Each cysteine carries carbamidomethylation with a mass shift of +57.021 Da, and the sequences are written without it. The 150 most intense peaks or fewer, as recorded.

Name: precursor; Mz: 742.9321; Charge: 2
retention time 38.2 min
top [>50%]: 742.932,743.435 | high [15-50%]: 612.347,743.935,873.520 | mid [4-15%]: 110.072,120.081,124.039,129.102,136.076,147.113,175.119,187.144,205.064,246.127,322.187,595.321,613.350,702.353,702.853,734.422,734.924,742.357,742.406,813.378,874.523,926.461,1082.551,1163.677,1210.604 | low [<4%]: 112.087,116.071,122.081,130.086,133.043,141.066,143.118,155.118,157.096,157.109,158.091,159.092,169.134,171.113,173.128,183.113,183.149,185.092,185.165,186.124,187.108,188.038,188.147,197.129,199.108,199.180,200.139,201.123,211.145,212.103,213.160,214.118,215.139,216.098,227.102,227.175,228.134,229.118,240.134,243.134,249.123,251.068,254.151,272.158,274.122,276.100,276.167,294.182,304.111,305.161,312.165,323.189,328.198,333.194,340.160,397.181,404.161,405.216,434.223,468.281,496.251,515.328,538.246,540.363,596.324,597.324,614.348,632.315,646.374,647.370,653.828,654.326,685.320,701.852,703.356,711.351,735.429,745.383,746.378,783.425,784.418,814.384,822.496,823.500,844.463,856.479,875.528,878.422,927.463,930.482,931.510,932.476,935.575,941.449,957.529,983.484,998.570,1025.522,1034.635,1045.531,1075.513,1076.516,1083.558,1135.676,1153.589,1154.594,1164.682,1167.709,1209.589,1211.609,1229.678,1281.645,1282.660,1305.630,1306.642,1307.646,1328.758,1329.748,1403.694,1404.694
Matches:
* RVGAIDPILVEFR [0.99]
Molecular formula: C68H113N19O18
Precursor error: -1.0 ppm
Intensity explained: 57%
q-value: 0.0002
Precursor neutral mass: 1483.850 Da
Residues the ladder does not order: G3-D6, P7-L9
Annotation: 112.087 (immonium R-NH3) | 120.081 (immonium F) | 157.109 (y1-H2O) | 158.091 (y1-NH3) | 175.119 (y1) | 228.134 (int(VGA)) | 305.161 (y2-NH3) | 322.187 (y2) | 323.189 (y2 M+1) | 595.321 (b6-NH3) | 596.324 (b6-NH3 M+1) | 612.347 (b6) | 613.350 (b6 M+1) | 614.348 (b6 M+2) | 647.370 (b12-NH3++) | 734.422 (precursor-NH3++) | 734.924 (precursor-NH3++ M+1) | 735.429 (precursor-NH3++ M+2) | 742.932 (precursor++) | 743.435 (precursor++ M+1) | 743.935 (precursor++ M+2) | 873.520 (y7) | 874.523 (y7 M+1) | 875.528 (y7 M+2) | 935.575 (b9) | 1034.635 (b10) | 1163.677 (b11) | 1164.682 (b11 M+1) | 1229.678 (y11) | 1328.758 (y12)

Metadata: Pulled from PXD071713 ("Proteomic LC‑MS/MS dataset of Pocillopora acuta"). Sample from Pocillopora acuta. Recorded for this sample: material: whole larvae (pool of 10); time: stage 4 settler. Enzyme used for proteolysis: trypsin. Spectra were recorded on Q Exactive HF using HCD fragmentation.